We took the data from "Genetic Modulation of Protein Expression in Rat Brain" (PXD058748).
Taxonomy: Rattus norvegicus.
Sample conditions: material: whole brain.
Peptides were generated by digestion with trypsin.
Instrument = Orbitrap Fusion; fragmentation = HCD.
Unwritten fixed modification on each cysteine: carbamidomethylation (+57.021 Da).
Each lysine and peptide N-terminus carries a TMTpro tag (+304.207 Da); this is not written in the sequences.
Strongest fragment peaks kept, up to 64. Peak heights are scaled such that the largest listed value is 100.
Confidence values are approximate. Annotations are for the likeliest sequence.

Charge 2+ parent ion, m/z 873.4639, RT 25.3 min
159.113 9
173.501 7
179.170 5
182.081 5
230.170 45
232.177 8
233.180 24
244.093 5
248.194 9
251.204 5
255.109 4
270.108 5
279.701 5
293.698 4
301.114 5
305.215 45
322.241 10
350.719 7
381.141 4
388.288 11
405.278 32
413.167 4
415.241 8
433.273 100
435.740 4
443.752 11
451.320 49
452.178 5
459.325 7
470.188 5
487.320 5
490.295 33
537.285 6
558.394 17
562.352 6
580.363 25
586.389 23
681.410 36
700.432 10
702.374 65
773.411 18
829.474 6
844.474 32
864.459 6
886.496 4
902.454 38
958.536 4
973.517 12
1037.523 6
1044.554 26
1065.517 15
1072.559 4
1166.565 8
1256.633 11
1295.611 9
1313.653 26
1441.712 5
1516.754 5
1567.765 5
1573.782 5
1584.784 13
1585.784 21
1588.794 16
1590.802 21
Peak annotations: 270.108 internal GPD, 305.215 whole tag, 405.278 a1, 413.167 internal PDAE, 433.273 b1, 451.320 y1, 490.295 b2, 562.352 y2-H2O, 580.363 y2, 681.410 y3, 702.374 b4, 773.411 b5, 844.474 y4, 864.459 precursor-H2O++, 902.454 b6, 973.517 y5, 1037.523 a7, 1044.554 y6, 1065.517 b7, 1166.565 b8, 1256.633 y8, 1295.611 b9, 1313.653 y9
Possible peptides:
1. QGPDAEYTEK | 99%
PTMs: only the fixed ones
Precursor error: +0.2 ppm
Explained intensity: 61%
From protein: Ephrin type-B receptor 3 (Ephb3, A6JS76)
Location: 582-591
Precursor neutral mass: 1744.913 Da